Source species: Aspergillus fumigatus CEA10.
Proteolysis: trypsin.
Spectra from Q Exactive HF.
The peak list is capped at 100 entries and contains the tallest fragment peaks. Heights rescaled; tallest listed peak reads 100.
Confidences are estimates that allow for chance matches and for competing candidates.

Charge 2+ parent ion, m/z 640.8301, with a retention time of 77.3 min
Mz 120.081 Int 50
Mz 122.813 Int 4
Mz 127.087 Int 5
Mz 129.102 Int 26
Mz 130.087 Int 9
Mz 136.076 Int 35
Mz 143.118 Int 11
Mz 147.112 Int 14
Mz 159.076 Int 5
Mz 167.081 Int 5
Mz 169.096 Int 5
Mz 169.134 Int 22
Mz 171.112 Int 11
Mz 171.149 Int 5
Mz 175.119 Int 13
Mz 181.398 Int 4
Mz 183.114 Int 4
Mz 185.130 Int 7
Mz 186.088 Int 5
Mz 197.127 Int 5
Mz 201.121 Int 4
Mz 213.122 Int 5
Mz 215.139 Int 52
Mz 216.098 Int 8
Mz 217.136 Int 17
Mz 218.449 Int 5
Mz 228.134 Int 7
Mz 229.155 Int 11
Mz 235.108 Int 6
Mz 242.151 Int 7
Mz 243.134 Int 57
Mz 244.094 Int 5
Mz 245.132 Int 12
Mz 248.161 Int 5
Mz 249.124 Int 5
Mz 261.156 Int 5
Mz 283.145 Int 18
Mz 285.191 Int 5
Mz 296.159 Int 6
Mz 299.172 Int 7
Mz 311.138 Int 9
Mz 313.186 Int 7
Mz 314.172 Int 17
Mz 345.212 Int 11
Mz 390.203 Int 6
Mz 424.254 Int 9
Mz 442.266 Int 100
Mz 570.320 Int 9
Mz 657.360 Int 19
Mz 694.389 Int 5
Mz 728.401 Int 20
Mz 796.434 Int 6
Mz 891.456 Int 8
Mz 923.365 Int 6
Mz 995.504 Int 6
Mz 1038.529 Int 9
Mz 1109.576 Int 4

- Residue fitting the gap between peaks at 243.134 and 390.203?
  Subtraction gives 147.069, which matches the residue mass of phenylalanine (F) (147.068).

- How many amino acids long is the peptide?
  Length: 12 residues.

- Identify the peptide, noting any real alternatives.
  LEFYASGAPPTK, 99%

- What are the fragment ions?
  442.266 (y4), 243.134 (b2), 215.139 (a2), 120.081 (Imm-F), 136.076 (Imm-Y), 129.102 (y1-H2O), 728.401 (y8), 657.360 (y7), 283.145 (internal FY-CO), 147.112 (y1), 345.212 (y3), 311.138 (internal FY), 130.087 (y1-NH3), 1038.529 (y10), 570.320 (y6), 424.254 (y4-H2O), 216.098 (internal ASG), 891.456 (y9), 296.159 (internal PPT), 390.203 (b3), 235.108 (internal YA), 159.076 (internal AS), 169.096 (internal AP), 248.161 (y2)

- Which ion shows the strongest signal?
  m/z 442.266 is identified as y4, representing the last 4 residues (PPTK), charge 1+.

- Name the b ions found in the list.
  b2 and b3.

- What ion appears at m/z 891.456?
  The peak at m/z 891.456 is y9: the last 9 residues (YASGAPPTK), charge 1+.

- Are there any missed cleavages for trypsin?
  There are none.